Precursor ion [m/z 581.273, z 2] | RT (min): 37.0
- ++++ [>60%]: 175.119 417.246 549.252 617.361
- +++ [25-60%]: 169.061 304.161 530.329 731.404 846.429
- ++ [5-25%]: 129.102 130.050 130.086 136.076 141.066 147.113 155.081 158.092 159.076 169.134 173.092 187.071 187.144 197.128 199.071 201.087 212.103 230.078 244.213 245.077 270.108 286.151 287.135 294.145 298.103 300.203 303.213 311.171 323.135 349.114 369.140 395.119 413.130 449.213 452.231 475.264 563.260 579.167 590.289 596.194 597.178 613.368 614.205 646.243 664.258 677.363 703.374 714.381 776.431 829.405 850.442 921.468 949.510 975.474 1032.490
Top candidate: EGEDNSLIER (99%)
Formula: C46H76N14O21 | Theoretical neutral mass: 1160.5309 Da | Matched intensity: 53% | From protein: Dedicator of cytokinesis protein (EHI_151250, C4LSG8) | Species: Entamoeba histolytica | Neutral mass: 1160.531 Da | Stretches of unproven order: none
Identified fragments: y1-NH3 at 158.092, a2 at 159.076, b2-H2O at 169.061, y1 at 175.119, b2 at 187.071, internal DN at 230.078, internal ED at 245.077, y2-H2O at 286.151, y2-NH3 at 287.135, b3-H2O at 298.103, y2 at 304.161, b4-H2O at 413.130, y3 at 417.246, y4 at 530.329, b6-H2O at 614.205, y5 at 617.361, y6-NH3 at 714.381, y6 at 731.404, y7-NH3 at 829.405, y7 at 846.429, y8 at 975.474, y9 at 1032.490

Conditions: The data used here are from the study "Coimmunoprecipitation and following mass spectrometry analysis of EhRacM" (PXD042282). Material from Entamoeba histolytica HM-1:IMSS was analysed. The sample: strain: HM-1:IMSS; material: trophozoites; genotype: empty vector (pEhEx-HA mock); treatment: DSP crosslinking; medium: BIS medium; extract: anti-HA co-immunoprecipitation eluate. Proteolysis: trypsin. Acquisition was done on Orbitrap Fusion Lumos.